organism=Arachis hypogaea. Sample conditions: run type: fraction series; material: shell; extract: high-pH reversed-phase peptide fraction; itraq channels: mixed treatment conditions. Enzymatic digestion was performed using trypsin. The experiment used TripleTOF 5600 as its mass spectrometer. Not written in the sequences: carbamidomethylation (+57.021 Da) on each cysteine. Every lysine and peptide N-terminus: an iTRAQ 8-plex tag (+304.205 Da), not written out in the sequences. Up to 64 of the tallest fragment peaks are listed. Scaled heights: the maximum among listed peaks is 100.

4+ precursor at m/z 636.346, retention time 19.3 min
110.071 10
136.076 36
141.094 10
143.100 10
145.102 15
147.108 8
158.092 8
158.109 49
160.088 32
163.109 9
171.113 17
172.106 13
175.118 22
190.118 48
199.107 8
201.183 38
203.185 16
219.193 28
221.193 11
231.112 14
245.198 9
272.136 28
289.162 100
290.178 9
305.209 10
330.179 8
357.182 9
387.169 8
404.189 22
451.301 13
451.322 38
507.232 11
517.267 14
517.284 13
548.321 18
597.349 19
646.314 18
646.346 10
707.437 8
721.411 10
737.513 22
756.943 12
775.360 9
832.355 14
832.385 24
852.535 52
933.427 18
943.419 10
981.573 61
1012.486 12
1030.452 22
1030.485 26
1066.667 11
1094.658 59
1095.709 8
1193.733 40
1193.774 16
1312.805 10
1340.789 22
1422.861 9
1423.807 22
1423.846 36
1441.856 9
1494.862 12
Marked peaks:
y1-NH3	158.092
internal PT-CO	171.113
y1	175.118
internal PT	199.107
y2-NH3	272.136
y2	289.162
y3-NH3	387.169
y3	404.189
y9-NH3²⁺	507.232
y4	517.267
y5	646.314
b1	737.513
b8²⁺	756.943
y6	775.360
y7	832.385
b2	852.535
y8	933.427
b3	981.573
y9-H2O	1012.486
y9	1030.485
a4	1066.667
b4	1094.658
b5	1193.733
a6	1312.805
b6	1340.789
b7-H2O	1423.846
b7	1441.856
b8-H2O	1494.862
Proposed peptides:
#1 KN(deam)EIVFTAPTGEEIN(deam)NR [confident, 98%]
Modifications: deamidation on N2 and deamidation on N15 | Calculated monoisotopic mass: 2541.3536 Da | Intensity explained: 53% | Cleavages seen: 16 of 16 | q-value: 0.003 | Residues whose order the peaks leave open: none